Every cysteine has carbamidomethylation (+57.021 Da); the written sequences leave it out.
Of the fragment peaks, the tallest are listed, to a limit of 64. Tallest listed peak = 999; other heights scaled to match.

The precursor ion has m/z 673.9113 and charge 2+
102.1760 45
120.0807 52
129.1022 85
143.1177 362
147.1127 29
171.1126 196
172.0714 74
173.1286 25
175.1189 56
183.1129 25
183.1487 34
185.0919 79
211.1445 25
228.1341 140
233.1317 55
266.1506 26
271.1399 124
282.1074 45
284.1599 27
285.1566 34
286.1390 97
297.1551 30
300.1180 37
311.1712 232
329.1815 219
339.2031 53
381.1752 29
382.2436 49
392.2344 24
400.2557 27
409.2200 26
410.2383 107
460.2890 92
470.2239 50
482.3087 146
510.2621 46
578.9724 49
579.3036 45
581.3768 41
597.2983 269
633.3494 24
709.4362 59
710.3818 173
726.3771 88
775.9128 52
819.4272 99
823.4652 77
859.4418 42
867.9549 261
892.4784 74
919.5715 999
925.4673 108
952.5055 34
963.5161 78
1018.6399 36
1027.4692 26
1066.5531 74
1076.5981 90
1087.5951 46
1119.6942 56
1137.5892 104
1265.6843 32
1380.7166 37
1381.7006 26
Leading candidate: LNTVPIQVPPLR
Certainty: 0.99
Mods: none
Formula: C62H107N17O16
Calculated monoisotopic mass: 1345.8082 Da
Precursor error: -0.1 ppm
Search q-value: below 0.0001
Neutral mass: 1345.808 Da
Order taken from the database: L1-N2, P5-I6, P9-L11
Annotated peaks:
y1	175.1189
y4	482.3087
y5	581.3768
y6	709.4362
y8	919.5715
y8^2	460.2890
y9	1018.6399
y10	1119.6942
b2	228.1341
b3	329.1815
b3-H2O	311.1712
b4-H2O	410.2383
internal-PIQ	339.2031
Probable co-eluting peptide: AVDPSVADKANELISTYAR (3+), giving b2 171.1126, b3 286.1390, y3 409.2200, b5 470.2239, y5 597.2983, y6 710.3818, y7 823.4652, y8 952.5055, y9 1066.5531, y10 1137.5892, y11 1265.6843, y12 1380.7166

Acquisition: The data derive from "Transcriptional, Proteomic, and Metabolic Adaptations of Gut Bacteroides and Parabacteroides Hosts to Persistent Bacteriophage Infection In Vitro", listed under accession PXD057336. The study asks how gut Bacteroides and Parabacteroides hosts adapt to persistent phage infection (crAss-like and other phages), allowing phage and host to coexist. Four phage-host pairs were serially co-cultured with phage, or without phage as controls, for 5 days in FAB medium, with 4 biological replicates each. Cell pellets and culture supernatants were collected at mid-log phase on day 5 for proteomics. The protease here was trypsin. These are HCD spectra acquired on Orbitrap Exploris 480.